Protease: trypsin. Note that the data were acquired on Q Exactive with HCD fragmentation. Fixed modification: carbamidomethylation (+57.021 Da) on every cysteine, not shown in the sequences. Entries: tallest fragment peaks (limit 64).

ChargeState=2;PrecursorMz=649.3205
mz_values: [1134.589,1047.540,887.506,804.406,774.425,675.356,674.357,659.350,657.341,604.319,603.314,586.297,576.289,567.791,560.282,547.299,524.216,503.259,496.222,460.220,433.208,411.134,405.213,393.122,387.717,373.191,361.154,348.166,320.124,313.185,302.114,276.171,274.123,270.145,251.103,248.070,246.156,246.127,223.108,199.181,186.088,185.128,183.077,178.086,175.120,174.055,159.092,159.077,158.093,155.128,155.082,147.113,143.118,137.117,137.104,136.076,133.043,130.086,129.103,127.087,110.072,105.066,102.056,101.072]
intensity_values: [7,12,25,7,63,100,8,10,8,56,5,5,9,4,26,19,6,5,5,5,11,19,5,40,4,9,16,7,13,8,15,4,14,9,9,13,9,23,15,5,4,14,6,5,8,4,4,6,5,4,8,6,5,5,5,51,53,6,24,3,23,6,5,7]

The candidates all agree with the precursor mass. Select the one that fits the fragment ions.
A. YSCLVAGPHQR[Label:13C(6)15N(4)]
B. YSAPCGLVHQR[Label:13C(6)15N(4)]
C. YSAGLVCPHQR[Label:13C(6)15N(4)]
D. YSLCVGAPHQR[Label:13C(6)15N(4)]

Answer: A, YSCLVAGPHQR[Label:13C(6)15N(4)].

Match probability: 99%
Ion assignments:
- 101.072: immonium Q
- 110.072: immonium H
- 127.087: int(GP-CO)
- 133.043: immonium C(cam)
- 136.076: immonium Y
- 155.082: int(GP)
- 185.128: y1
- 223.108: a2
- 246.127: int(CL-CO)
- 248.070: int(SC)
- 251.103: b2
- 274.123: int(CL)
- 313.185: y2
- 361.154: int(SCL)
- 373.191: int(CLV)
- 387.717: y7^2
- 393.122: b3-H2O
- 411.134: b3
- 460.220: int(SCLV)
- 496.222: a4
- 524.216: b4
- 547.299: y4
- 567.791: y10^2
- 604.319: y5
- 675.356: y6
- 774.425: y7
- 887.506: y8
- 1047.540: y9